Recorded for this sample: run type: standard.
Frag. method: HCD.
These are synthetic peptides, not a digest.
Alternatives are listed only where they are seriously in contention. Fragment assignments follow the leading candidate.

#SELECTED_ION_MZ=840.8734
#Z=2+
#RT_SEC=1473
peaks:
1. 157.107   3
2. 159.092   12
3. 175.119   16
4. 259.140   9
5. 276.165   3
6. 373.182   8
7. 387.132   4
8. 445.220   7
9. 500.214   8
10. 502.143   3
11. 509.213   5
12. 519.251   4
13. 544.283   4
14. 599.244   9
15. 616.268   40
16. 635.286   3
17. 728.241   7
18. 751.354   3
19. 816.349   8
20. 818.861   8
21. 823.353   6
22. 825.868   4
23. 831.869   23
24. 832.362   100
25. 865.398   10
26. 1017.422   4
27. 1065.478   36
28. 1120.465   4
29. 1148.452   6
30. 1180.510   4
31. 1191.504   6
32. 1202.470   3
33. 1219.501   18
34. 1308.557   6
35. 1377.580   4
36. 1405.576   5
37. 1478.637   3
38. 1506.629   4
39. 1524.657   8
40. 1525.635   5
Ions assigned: 175.12: y1 +R, 276.17: y2 +T, 751.35: y6, 865.40: y7 +N, 1065.48: y9 +AE, 1180.51: y10 +D, 1308.56: y11 +Q, 373.18: b3 +RSE, 616.27: b5 +QD, 816.35: b7 +AE, 1017.42: b9 +NS, 509.21: b9 2+, 1148.45: b10 +M, 1219.50: b11 +A, 1405.58: b12 +W, 1506.63: b13 +T, 157.11: y1-H2O, 259.14: y2-NH3, 445.22: y3-NH3, 599.24: b5-NH3, 500.21: b9-H2O 2+, 1202.47: b11-NH3, 1120.47: a10, 1191.50: a11, 1377.58: a12, 1478.64: a13, 831.87: precursor-H2O 2+, 832.36: precursor-NH3 2+, 159.09: imm W
Assignment: RSEQDAENSMAWTR
Probability correct: 0.99
Chemical formula: C67H105N23O26S; Calculated monoisotopic mass: 1679.7322 Da; Precursor neutral mass: 1679.732 Da; Order not fixed by the main ion series: R1-E3, A6-E7